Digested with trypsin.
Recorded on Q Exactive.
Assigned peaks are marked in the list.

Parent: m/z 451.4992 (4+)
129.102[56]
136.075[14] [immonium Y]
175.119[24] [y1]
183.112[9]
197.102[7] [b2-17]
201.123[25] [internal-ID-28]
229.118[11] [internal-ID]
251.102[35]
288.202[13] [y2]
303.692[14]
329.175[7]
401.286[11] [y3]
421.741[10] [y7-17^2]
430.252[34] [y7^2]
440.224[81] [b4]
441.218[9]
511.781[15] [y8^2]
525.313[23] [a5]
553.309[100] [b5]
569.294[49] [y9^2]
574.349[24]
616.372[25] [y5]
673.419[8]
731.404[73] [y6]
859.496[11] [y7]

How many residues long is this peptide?
The peptide is 15 residues long.

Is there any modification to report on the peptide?
No modification to report.

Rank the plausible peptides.
GRPELIDYKDTNLLR
How sure: near certain
Alternative assignments: -

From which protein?
Small ribosomal subunit protein bS18 (rpsR, A0A9R0P8A0), residues 23 to 37.

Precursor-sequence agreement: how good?
Calculation gives m/z 451.4994, hence an error of -0.5 ppm.

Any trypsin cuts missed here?
Total missed: 1 (after K9).